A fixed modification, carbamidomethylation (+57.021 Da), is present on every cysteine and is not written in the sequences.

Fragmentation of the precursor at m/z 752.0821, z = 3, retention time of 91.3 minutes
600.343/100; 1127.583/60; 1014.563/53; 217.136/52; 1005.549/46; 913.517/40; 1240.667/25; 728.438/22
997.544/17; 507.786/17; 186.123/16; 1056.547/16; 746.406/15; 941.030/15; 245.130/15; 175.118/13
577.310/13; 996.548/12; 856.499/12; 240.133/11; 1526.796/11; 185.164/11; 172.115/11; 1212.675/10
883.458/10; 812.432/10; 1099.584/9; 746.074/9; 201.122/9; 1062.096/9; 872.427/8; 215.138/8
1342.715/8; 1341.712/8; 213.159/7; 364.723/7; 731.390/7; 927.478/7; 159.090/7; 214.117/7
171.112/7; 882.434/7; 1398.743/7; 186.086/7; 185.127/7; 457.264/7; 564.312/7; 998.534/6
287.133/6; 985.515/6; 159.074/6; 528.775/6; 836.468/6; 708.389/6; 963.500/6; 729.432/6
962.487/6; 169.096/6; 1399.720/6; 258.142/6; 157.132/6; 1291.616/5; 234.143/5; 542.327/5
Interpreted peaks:
y1 +R 175.12
y5 600.34
y6 +K 728.44
y6 2+ 364.72
y7 +Q 856.50
y8 +G 913.52
y8 2+ 457.26
y9 +T 1014.56
y9 2+ 507.79
y18 2+ 941.03
y19 2+ +E 1005.55
y20 2+ +I 1062.10
b2 +MI 245.13
b8 872.43
b9 +L 985.52
b10 +A 1056.55
b10 2+ 528.78
b11 +A 1127.58
b12 +I 1240.67
b13 +T 1341.71
b14 +G 1398.74
b15 +Q 1526.80
y9-H2O 996.55
y9-NH3 997.54
a2 217.14
a11 1099.58
a12 1212.68
p-H2O 3+ 746.07
p-NH3 3+ 746.41
int. LA-CO 157.13
int. TG 159.07
int. AV 171.11
int. LA 185.13
int. GQ 186.09
int. VT 201.12
int. IT 215.14
int. TGQ 287.13
b13 M+1 1342.72
Candidate: MIEGAVRDLAAITGQKPQVTR (confident)
Modifications: none
Calculated monoisotopic mass: 2253.2263 Da
Precursor error: -0.8 ppm
Explained intensity: 78%
Backbone bonds with an ion: 13 of 20
Neutral mass: 2253.224 Da
Residues whose order the peaks leave open: G4-D8, P17-T20

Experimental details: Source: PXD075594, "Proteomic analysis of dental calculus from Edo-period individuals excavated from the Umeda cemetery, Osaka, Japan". The sample: organism: Homo sapiens; material: dental calculus (archaeological). The proteins were cleaved with trypsin. MS instrument: Q Exactive Plus | fragmentation: HCD.